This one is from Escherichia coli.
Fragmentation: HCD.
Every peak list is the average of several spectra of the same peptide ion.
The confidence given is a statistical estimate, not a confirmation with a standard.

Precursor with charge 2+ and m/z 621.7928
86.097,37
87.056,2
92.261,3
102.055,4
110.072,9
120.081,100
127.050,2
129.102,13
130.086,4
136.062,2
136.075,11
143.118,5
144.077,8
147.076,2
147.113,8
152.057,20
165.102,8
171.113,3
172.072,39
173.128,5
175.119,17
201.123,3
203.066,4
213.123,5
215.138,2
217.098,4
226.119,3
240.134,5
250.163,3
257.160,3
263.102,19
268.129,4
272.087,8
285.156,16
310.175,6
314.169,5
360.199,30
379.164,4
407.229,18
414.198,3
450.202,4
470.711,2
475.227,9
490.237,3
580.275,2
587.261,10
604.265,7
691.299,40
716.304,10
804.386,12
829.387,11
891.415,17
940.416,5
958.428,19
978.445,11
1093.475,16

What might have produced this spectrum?
NGIEIEHACEK
Confidence: high, 99%
Competing matches: none

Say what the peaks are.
[(86.097, "L/I immonium"), (87.056, "a1"), (102.055, "E immonium"), (110.072, "H immonium"), (129.102, "y1-H2O"), (130.086, "y1-NH3"), (144.077, "a2"), (147.113, "y1"), (172.072, "b2"), (257.160, "a3"), (268.129, "b3-NH3"), (285.156, "b3"), (379.164, "y3"), (414.198, "b4"), (450.202, "y4"), (470.711, "y8-H2O^2"), (587.261, "y5"), (716.304, "y6"), (829.387, "y7"), (940.416, "y8-H2O"), (958.428, "y8")]

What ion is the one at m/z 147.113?
The m/z 147.113 peak is y1, meaning the last residue (K), charge 1+.

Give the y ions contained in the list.
y1, y3, y4, y5, y6, y7 and y8.

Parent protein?
2Fe-2S ferredoxin (fdx, P0A9R4), residues 34 to 44.